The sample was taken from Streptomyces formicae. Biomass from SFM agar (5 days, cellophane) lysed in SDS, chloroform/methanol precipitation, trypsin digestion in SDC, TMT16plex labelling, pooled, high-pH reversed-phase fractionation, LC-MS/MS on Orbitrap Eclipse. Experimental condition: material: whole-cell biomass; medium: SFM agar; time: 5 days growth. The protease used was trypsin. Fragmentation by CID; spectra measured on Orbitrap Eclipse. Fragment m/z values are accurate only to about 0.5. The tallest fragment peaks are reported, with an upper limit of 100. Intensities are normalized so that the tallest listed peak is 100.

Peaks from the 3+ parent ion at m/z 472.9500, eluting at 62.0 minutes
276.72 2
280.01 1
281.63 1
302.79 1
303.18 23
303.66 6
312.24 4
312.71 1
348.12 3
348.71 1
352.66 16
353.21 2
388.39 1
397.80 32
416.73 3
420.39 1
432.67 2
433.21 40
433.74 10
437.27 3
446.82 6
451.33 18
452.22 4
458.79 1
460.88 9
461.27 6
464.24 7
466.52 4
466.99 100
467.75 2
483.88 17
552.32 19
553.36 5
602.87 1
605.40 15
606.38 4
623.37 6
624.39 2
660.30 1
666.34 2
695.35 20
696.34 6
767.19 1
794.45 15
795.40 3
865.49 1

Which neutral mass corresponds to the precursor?
The expression (m/z − 1.00728) × 3 evaluates to 1415.828 Da.

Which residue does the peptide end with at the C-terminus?
K, that is, lysine.

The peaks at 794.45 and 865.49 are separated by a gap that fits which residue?
The two peaks differ by 71.04; this matches alanine (A), residue mass 71.04.

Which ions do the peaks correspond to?
y3++ = 312.24, b4++ = 348.12, y4-H2O++ = 352.66, y6-H2O++ = 416.73, b6++ = 433.21, y1 = 451.33, y1 iso1 = 452.22, p-H2O+++ = 466.99, b7++ = 483.88, y2 = 552.32, y2 iso1 = 553.36, y3-H2O = 605.40, y3 = 623.37, b4 = 695.35, b4 iso1 = 696.34, b5 = 794.45, b5 iso1 = 795.40, b6 = 865.49

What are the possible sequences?
(+304.21)-DFGAVATK(+304.21) (prob. 99%)